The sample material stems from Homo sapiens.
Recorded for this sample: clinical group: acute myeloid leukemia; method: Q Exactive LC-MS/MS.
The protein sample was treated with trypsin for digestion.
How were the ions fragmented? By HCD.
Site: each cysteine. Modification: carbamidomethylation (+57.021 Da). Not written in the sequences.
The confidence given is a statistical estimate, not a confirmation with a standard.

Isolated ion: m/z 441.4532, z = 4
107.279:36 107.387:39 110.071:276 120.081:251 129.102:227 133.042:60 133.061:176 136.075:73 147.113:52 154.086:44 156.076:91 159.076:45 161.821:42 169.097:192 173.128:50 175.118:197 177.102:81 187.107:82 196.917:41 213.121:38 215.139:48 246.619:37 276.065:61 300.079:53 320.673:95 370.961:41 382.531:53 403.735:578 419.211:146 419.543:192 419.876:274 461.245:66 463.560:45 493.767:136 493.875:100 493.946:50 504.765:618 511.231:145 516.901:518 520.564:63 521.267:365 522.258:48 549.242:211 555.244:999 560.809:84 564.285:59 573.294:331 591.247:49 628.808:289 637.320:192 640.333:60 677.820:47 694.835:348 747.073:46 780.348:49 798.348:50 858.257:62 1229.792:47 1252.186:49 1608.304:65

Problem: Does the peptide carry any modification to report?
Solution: No, none to report.

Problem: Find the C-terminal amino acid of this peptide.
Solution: Arginine (R)

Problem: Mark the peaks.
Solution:
y1 +R 175.118
y6++ 403.735
y7++ +D 461.245
y8++ +S 504.765
y9++ +H 573.294
y9+++ 382.531
y10++ +Q 637.320
y11++ +D 694.835
y11+++ 463.560
y12+++ +C 516.901
y13+++ +D 555.244
y9-H2O++ 564.285
y10-NH3++ 628.808
a2 187.107
int. DC 276.065
imm H 110.071
imm C(cam) 133.042
imm Y 136.075

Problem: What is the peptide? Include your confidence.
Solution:
1) VDCDQHSDIAQRYR (confidence 0.99)

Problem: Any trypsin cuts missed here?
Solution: 1, on the C-terminal side of R12.

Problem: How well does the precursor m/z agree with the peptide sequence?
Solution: Theory gives m/z 441.4536; the error is then -0.9 ppm.